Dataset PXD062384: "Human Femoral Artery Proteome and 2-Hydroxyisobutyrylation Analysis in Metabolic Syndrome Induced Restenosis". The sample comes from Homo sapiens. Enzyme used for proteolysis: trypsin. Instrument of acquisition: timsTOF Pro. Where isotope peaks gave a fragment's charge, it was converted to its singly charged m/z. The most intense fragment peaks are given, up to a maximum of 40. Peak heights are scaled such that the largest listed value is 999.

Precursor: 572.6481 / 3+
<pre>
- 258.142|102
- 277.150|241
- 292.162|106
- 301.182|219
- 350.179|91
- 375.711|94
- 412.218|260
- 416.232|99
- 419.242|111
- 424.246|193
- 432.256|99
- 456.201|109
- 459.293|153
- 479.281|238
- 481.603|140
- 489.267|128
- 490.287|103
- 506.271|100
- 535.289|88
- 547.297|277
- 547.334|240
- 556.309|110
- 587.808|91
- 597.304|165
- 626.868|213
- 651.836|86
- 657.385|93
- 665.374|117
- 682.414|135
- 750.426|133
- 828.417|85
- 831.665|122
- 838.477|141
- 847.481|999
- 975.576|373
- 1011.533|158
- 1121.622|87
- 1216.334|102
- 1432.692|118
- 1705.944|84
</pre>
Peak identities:
- 301.182: y3 +PGK
- 750.426: y7
- 375.711: y7(2+)
- 847.481: y8 +P
- 424.246: y8(2+)
- 975.576: y9 +K
- 277.150: b2 +LY
- 587.808: b10(2+)
- 412.218: y4-NH3
- 1121.622: y10-NH3
- 419.242: internal PHAL
- 547.297: internal PHALQ
Leading candidate: LYGMIYKPHALQPGK, probable
Monoisotopic mass: 1714.9229 Da; Precursor mass error: -0.2 ppm; Matched intensity: 47%; Bonds covered: 6 of 14; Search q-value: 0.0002; Source protein: Dipeptidyl peptidase 9 (DPP9, Q86TI2); Precursor neutral mass: 1714.922 Da; Residues whose order the peaks leave open: L1-Y2, G3-Y6, H9-A10, L11-Q12, P13-K15